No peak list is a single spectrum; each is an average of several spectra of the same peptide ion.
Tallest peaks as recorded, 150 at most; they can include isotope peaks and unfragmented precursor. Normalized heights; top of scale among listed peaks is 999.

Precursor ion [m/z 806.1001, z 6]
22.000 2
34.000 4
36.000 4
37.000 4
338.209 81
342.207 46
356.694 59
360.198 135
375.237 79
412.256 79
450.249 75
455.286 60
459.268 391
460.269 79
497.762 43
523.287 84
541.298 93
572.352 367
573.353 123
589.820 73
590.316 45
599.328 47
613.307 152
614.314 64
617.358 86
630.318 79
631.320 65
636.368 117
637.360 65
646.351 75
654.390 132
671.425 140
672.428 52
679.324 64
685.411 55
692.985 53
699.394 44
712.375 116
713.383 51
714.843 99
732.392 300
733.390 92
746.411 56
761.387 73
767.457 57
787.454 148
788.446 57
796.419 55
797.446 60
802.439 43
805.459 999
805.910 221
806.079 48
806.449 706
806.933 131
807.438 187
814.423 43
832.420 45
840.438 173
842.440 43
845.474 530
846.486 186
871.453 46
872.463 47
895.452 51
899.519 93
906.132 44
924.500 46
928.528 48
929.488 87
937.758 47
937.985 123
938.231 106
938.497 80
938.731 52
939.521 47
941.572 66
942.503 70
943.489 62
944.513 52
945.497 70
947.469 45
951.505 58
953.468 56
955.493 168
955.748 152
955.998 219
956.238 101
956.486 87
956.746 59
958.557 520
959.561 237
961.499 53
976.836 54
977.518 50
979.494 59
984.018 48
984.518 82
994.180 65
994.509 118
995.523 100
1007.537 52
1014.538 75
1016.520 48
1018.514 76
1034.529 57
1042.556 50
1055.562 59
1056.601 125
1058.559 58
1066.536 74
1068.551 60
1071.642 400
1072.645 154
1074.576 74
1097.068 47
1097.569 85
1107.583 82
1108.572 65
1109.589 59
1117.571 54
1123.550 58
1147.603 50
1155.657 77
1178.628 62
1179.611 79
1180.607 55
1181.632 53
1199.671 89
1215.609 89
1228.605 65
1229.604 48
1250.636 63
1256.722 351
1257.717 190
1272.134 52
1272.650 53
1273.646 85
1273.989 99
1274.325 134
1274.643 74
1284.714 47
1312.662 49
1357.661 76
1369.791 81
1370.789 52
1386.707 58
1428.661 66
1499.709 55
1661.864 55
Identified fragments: 360.198 y3, 459.268 y4, 572.352 y5, 671.425 y6, 899.519 y8, 951.505 y17^2, 1058.559 y19^2, 1179.611 y22^2, 450.249 b4, 613.307 b5, 712.375 b6, 356.694 b6^2, 840.438 b7, 497.762 b9^2, 1107.583 b10, 1178.628 b11, 589.820 b11^2, 646.351 b12^2, 1097.068 b21^2, 906.132 b27^3, 977.518 b29^3, 654.390 y6-NH3, 1181.632 y11-NH3, 942.503 y17-H2O^2, 637.360 b12-H2O^2, 342.207 int. LID, 460.269 y4 M+1, 573.353 y5 M+1, 590.316 b11^2 M+1, 614.314 b5 M+1, 672.428 y6 M+1, 713.383 b6 M+1, 1097.569 b21^2 M+1, 1108.572 b10 M+1, 1109.589 b10 M+2
Peptide candidates: {"HALQYVQPGLALVGDAAHTIHPLAGQGVN[Deamidated]LGYRDVDALIDVLVNAR": "90%"}
Modified residues: deamidation on N29; Explained intensity: 22%; Residues the ladder does not order: H1-Q4, P8-G9, V13-H21, P22-A24, G25-G27, V28-N29, L30-L38, I39-D40, N44-R46

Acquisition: The sample originates from Escherichia coli. For these spectra the fragmentation method was HCD.